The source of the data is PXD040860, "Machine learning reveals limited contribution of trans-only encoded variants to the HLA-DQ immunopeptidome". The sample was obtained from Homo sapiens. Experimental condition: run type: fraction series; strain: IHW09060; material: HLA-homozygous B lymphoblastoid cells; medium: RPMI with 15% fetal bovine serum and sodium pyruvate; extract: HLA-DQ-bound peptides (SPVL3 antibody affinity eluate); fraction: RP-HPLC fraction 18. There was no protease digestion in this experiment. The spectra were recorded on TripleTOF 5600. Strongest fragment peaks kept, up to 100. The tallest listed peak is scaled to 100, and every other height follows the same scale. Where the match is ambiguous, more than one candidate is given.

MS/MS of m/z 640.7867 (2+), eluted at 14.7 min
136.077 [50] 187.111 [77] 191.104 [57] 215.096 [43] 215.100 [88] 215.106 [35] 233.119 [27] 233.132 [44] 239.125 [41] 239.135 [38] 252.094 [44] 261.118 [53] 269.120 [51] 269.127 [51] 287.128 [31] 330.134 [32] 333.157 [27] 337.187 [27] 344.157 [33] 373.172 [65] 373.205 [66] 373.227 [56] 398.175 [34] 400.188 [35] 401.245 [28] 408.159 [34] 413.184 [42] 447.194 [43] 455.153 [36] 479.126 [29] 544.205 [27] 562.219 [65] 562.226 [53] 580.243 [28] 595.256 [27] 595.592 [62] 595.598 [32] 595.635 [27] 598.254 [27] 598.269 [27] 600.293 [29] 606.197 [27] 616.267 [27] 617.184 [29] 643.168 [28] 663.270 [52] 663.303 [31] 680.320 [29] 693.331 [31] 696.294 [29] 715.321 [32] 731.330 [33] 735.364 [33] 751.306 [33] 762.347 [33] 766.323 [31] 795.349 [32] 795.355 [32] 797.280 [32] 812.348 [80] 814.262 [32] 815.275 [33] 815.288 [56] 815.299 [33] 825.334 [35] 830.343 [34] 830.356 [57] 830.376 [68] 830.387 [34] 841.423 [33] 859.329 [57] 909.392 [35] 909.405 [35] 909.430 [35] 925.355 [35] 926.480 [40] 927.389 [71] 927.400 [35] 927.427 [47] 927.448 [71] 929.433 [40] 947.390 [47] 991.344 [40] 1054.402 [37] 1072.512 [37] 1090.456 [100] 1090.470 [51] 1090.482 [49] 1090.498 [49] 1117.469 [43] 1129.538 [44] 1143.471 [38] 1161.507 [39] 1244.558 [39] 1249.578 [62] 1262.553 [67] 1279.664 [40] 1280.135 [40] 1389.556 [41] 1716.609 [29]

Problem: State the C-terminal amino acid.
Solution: T, threonine.

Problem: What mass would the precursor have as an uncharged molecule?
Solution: M = (m/z − 1.00728) × 2 = 1279.559 Da.

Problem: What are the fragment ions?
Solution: imm Y (136.077), a2 (187.111), y2 (191.104), b2 (215.100), b4 (400.188), b6 (600.293), y6-H2O (663.270), b7 (715.321), y7-H2O (762.347), b8-H2O (812.348), b8 (830.356), b9-H2O (909.392), b9 (927.400), b10 (1090.470), b11-H2O (1143.471), b11 (1161.507)

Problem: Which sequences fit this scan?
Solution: DVGQTVDDPYAT (confident)

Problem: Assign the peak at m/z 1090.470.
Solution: m/z 1090.470, ion b10, the first 10 residues (DVGQTVDDPY), charge 1+.